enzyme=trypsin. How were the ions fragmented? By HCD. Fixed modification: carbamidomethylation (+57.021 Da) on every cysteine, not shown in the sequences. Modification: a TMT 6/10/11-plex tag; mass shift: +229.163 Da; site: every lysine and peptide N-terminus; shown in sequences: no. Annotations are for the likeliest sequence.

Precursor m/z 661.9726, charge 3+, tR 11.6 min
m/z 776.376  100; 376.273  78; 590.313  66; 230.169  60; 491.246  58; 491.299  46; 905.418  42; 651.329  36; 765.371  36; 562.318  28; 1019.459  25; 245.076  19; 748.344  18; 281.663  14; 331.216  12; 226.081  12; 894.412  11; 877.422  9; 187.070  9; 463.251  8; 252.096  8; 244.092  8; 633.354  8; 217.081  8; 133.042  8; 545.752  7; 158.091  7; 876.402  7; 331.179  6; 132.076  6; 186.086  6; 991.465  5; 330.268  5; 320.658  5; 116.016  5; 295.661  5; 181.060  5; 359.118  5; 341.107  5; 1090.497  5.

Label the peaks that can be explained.
776.376 -> b5, 376.273 -> y1, 590.313 -> b3, 230.169 -> intact tag, 491.246 -> b2, 491.299 -> y2, 905.418 -> b6, 651.329 -> y3, 765.371 -> y4, 562.318 -> a3, 1019.459 -> b7, 245.076 -> internal-DE, 748.344 -> y4-NH3, 331.216 -> b1, 226.081 -> internal-EN-H2O, 894.412 -> y5, 877.422 -> a6, 187.070 -> internal-AD, 463.251 -> a2, 244.092 -> internal-EN, 217.081 -> internal-DE-CO, 133.042 -> C(cam) immonium, 158.091 -> internal-NA-CO, 876.402 -> y5-H2O, 186.086 -> internal-NA, 991.465 -> a7, 359.118 -> internal-DEN, 341.107 -> internal-DEN-H2O, 1090.497 -> b8

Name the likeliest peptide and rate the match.
TCVADENAENCDK - 0.99

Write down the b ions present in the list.
b1, b2, b3, b5, b6, b7 and b8.

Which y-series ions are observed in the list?
y1, y2, y3, y4 and y5.